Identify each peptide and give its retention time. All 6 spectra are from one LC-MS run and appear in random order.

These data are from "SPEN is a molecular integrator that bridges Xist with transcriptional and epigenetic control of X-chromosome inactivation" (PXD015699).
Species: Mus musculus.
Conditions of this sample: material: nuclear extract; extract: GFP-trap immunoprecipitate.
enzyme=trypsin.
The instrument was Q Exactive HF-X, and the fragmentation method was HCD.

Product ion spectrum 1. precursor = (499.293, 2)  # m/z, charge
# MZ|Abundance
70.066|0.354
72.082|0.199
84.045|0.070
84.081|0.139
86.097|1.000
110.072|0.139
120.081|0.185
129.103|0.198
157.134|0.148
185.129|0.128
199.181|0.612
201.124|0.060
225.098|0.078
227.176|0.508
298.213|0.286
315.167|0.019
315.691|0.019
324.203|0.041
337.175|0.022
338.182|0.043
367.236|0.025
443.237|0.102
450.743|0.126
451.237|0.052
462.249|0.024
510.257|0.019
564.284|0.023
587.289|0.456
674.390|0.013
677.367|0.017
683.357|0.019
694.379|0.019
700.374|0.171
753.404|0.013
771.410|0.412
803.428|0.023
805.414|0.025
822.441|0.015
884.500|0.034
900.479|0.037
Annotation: y5 443.237, y7 +SG 587.289, y8 +L 700.374, y9 +A 771.410, y10 +L 884.500, b2 +LL 227.176, b3 +A 298.213, y9-18 753.404, a2 199.181, internal LA-28 157.134, internal LA 185.129, internal LS 201.124, immonium P 70.066, immonium L/I 86.097
Potential peptides:
1) LLALSGPGGGR [99%]
tR = 46.7 min

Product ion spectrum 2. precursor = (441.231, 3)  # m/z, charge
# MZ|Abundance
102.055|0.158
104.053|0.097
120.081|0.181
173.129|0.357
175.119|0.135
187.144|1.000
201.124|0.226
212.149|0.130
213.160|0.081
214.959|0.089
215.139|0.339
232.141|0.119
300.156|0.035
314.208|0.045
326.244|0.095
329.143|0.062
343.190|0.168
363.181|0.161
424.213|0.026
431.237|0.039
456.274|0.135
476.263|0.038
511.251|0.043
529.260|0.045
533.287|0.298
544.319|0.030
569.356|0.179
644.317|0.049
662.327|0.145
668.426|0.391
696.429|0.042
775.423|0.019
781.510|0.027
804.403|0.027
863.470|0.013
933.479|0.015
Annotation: y1 +R 175.119, y2 +G 232.141, y3 +M 363.181, y4 +L 476.263, y5 +G 533.287, y6 +E 662.327, y9 +ASI 933.479, b2 +TV 201.124, y6-18 644.317, b6-18 529.260, a2 173.129, internal IEG 300.156, immonium E 102.055, immonium M 104.053
Potential peptides:
1) TVTSASIEGLMGR [99%]
tR = 60.8 min

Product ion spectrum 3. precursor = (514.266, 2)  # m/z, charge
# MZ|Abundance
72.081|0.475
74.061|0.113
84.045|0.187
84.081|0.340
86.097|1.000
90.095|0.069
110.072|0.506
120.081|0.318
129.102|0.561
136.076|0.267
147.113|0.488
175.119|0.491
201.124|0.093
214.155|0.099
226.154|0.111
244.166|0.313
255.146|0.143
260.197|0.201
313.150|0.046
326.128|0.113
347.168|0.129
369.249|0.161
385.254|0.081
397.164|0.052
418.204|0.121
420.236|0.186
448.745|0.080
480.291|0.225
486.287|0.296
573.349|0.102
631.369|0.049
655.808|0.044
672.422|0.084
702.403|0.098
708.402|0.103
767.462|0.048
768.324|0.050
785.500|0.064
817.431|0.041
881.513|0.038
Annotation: y1 +K 147.113, y2 +I 260.197, y5 +LEE 631.369, y6 +A 702.403, y7(2+) +H 420.236, y8(2+) +G 448.745, b3 +MGH 326.128, b4 +A 397.164, y1-18 129.102, immonium E-18 84.045, immonium K-17 84.081, immonium L/I 86.097, immonium H 110.072
Potential peptides:
1) MGHALEEIK [99%]
tR = 30.5 min

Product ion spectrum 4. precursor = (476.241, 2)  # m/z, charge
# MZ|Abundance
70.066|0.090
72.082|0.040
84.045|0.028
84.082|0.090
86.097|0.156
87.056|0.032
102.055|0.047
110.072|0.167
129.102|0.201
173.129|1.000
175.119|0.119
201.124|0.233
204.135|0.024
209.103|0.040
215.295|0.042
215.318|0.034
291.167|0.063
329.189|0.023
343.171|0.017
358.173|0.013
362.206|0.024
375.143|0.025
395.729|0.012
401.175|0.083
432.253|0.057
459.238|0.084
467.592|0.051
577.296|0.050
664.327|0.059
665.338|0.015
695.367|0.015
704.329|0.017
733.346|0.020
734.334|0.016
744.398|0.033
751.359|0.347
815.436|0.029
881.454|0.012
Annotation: y2 +GK 204.135, y3 +S 291.167, y4 +A 362.206, y6 +TN 577.296, y7 +S 664.327, y8 +S 751.359, b2 +SL 201.124, y1-18 129.102, y8-18 733.346, y8-17 734.334, a2 173.129, immonium K-17 84.082, immonium L/I 86.097, immonium N 87.056
Potential peptides:
1) SLSSTNASGK [99%]
tR = 17.7 min

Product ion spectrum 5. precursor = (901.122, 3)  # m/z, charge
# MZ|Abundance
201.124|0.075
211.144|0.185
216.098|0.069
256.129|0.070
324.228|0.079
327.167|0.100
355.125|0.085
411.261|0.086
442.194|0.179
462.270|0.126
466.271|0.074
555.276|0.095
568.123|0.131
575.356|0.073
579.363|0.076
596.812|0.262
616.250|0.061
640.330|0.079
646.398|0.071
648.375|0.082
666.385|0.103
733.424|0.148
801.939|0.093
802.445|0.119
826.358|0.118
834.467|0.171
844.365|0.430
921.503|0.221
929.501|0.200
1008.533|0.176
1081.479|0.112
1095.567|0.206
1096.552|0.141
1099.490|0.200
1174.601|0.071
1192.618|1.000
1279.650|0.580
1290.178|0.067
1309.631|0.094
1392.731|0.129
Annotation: y4 462.270, y5 +L 575.356, y7 +SA 733.424, y8 +T 834.467, y9 +S 921.503, y10 +S 1008.533, y11 +S 1095.567, y12 +P 1192.618, y12(2+) 596.812, y13 +S 1279.650, y13(2+) 640.330, y14 +L 1392.731, y16(2+) +PL 801.939, y19(2+) +PGT 929.501, b6 616.250, b8 +DL 844.365, b11 +PGT 1099.490, b13 +PL 1309.631, y12-18 1174.601, b8-18 826.358, b11-18 1081.479, internal LS 201.124, internal LP 211.144, internal PGT 256.129, internal PLL 324.228, internal PTQ 327.167, internal PLLS 411.261, internal DPTQ 442.194, internal PTQDL 555.276, y16(2+) 13C 802.445
Potential peptides:
1) SSDPTQDLPGTPLLSPSSSTSALSVTR [99%]
tR = 80.1 min

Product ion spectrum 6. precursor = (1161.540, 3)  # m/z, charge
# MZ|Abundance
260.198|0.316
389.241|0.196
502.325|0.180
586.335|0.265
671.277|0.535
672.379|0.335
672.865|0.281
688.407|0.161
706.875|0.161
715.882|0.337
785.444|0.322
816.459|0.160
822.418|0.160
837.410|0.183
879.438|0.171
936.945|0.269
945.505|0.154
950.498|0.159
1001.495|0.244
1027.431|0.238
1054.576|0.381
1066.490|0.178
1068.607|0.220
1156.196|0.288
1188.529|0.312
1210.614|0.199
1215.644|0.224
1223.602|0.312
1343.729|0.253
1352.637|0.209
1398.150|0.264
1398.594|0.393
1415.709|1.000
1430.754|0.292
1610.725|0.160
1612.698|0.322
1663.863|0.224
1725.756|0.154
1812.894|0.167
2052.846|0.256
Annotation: y2 +IK 260.198, y3 +E 389.241, y4 +L 502.325, y5 +W 688.407, y6 +Q 816.459, y7 +E 945.505, y9 +DY 1223.602, y10 +E 1352.637, y12 +EE 1610.725, y13 +D 1725.756, y16 +PDD 2052.846, b7 785.444, b10 +PSV 1068.607, b12 +FQ 1343.729, b13 +S 1430.754, b13(2+) 715.882, b16(2+) +PDD 879.438, b17(2+) +D 936.945, b13-18(2+) 706.875
Potential peptides:
1) [Gln->pyro-Glu]-QLPVAHRPSVFQSPDDDEEEDYEQWLEIK [99%]
tR = 87.3 min